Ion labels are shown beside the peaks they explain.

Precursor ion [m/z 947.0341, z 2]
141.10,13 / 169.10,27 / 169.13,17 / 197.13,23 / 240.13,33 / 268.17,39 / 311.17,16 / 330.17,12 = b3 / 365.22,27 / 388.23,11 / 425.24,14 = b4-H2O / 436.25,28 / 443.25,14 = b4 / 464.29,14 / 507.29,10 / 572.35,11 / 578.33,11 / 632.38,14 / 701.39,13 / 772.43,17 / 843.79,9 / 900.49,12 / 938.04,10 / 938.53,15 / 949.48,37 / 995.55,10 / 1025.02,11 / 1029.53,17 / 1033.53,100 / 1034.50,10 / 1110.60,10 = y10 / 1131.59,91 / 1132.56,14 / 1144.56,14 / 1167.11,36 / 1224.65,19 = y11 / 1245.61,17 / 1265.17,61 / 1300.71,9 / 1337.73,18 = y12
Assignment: DLTIIINGQAHSVKVER
Confidence in the match: 90%
Modifications: none
Formula: C82H141N25O26
Calculated monoisotopic mass: 1892.0480 Da
Matched intensity: 10%
Backbone bonds with an ion: 5 of 16
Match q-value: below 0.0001
Organism: Akkermansia muciniphila
Measured neutral mass: 1892.054 Da
Order not shown by the fragments: D1-T3, G8-R17
Apparently also in the isolation window: AAPAPVAPVPAPAKNELTDEQAEAIAAAR (3+, m/z 947.17): b3 = 240.13; b4 = 311.17; y4 = 388.23; b6 = 507.29; y6 = 572.35; b7 = 578.33; y7 = 701.39; y8 = 772.43; y9 = 900.49; y10 = 1029.53; y11 = 1144.56; y12 = 1245.61

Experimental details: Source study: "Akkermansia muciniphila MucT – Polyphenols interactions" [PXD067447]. Species of origin: Akkermansia muciniphila ATCC BAA-835. The peptides result from digestion with trypsin. Note that the data were acquired on Orbitrap Exploris 480 with HCD fragmentation.